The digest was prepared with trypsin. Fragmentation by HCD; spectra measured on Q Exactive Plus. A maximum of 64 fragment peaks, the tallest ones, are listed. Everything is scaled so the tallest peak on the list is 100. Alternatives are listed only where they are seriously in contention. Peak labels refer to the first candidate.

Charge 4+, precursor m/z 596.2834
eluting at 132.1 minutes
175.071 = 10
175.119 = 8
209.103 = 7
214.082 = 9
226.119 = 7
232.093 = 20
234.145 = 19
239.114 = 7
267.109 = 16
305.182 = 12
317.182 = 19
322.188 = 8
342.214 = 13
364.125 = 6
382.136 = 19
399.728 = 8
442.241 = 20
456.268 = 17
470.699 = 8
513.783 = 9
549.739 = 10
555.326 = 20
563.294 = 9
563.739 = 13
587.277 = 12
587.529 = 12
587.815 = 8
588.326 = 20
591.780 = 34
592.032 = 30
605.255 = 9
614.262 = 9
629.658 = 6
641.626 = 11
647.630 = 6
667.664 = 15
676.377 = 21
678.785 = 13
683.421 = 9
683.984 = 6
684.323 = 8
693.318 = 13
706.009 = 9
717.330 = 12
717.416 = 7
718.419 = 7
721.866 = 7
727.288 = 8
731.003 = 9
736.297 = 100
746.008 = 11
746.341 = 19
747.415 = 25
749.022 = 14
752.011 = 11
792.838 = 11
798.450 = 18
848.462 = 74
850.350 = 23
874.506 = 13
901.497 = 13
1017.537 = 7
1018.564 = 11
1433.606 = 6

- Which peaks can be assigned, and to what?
  234.145 = y2 +SK, 305.182 = y3 +A, 442.241 = y4 +H, 555.326 = y5 +L, 683.421 = y6 +K, 342.214 = y6^2, 798.450 = y7 +D, 399.728 = y7^2, 456.268 = y8^2 +L, 513.783 = y9^2 +D, 721.866 = y12^2 +WTE, 667.664 = y16^3, 706.009 = y17^3 +D, 749.022 = y18^3 +E, 267.109 = b2 +HE, 382.136 = b3 +D, 470.699 = b7^2, 563.739 = b8^2 +W, 614.262 = b9^2 +T, 678.785 = b10^2 +E, 736.297 = b11^2 +D, 792.838 = b12^2 +L, 850.350 = b13^2 +D, 647.630 = b15^3 +KL, 693.318 = b16^3 +H, 746.008 = b18^3 +AS, 364.125 = b3-18, 605.255 = b9-18^2, 727.288 = b11-18^2, 239.114 = a2, 591.780 = precursor-18^4, 592.032 = precursor-17^4, 209.103 = int HA, 322.188 = int LHA, 746.341 = b18^3 13C

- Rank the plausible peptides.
  #1 HEDDRTWWTEDLDKLHASK: 0.99

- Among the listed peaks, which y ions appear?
  y2, y3, y4, y5, y6, y7, y8, y9, y12, y16, y17 and y18.

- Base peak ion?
  m/z 736.297 corresponds to b11^2, i.e. the first 11 residues (HEDDRTWWTED), charge 2+.

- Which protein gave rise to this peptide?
  Thiolester containing protein IV (TepIV, A0ZWN4), residues 601 to 619.